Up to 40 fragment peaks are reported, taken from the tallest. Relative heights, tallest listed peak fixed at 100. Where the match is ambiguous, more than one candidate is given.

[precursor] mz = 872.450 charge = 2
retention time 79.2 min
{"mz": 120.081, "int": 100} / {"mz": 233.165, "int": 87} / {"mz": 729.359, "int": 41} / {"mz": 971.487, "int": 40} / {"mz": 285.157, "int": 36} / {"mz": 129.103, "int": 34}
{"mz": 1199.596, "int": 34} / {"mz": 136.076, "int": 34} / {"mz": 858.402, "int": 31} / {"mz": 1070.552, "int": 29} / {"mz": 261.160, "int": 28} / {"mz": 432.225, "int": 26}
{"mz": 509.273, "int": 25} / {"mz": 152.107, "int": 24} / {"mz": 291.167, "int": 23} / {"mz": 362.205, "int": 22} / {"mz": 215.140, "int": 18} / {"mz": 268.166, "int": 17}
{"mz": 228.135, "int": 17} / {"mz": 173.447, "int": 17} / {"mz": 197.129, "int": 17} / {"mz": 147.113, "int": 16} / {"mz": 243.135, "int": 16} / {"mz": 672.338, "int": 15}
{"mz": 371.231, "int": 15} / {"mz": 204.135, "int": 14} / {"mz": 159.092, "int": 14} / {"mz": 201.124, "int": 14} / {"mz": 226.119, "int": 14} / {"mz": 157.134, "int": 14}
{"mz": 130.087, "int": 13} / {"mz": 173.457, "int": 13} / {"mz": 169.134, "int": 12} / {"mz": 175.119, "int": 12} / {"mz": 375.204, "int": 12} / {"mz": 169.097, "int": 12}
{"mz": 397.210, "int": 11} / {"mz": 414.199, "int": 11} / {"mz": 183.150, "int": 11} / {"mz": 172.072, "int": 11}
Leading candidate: FINGLEVIEGYFASGK
Estimated confidence: 0.99
PTMs: none
Share of listed intensity explained: 77%
Backbone bonds with an ion: 14 of 15
Order not shown by the fragments: F1-I2
Fragment matches:
{"mz": 120.081, "int": 100} (F immonium) / {"mz": 233.165, "int": 87} (a2) / {"mz": 729.359, "int": 41} (y7) / {"mz": 971.487, "int": 40} (y9) / {"mz": 285.157, "int": 36} (internal-ING) / {"mz": 129.103, "int": 34} (y1-18)
{"mz": 1199.596, "int": 34} (y11) / {"mz": 136.076, "int": 34} (Y immonium) / {"mz": 858.402, "int": 31} (y8) / {"mz": 1070.552, "int": 29} (y10) / {"mz": 261.160, "int": 28} (b2) / {"mz": 432.225, "int": 26} (b4)
{"mz": 509.273, "int": 25} (y5) / {"mz": 152.107, "int": 24} (?) / {"mz": 291.167, "int": 23} (y3) / {"mz": 362.205, "int": 22} (y4) / {"mz": 215.140, "int": 18} (internal-LE-28) / {"mz": 268.166, "int": 17} (?)
{"mz": 228.135, "int": 17} (internal-IN) / {"mz": 173.447, "int": 17} (?) / {"mz": 197.129, "int": 17} (?) / {"mz": 147.113, "int": 16} (y1) / {"mz": 243.135, "int": 16} (internal-LE) / {"mz": 672.338, "int": 15} (y6)
{"mz": 371.231, "int": 15} (?) / {"mz": 204.135, "int": 14} (y2) / {"mz": 159.092, "int": 14} (?) / {"mz": 201.124, "int": 14} (?) / {"mz": 226.119, "int": 14} (?) / {"mz": 157.134, "int": 14} (?)
{"mz": 130.087, "int": 13} (y1-17) / {"mz": 173.457, "int": 13} (?) / {"mz": 169.134, "int": 12} (?) / {"mz": 175.119, "int": 12} (?) / {"mz": 375.204, "int": 12} (b3) / {"mz": 169.097, "int": 12} (?)
{"mz": 397.210, "int": 11} (?) / {"mz": 414.199, "int": 11} (internal-NGLE) / {"mz": 183.150, "int": 11} (?) / {"mz": 172.072, "int": 11} (internal-NG)

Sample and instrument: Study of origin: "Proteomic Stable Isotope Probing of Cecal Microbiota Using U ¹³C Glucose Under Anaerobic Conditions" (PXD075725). The sample: organism: mouse cecal microbiota; treatment: 100% U-13C glucose labelling; medium: deoxygenated M9 medium with 0.3 g/L sodium thioglycolate; setting: anaerobic incubation. Proteins were cut into peptides with trypsin. How were the spectra acquired? On Orbitrap Fusion Lumos, using HCD.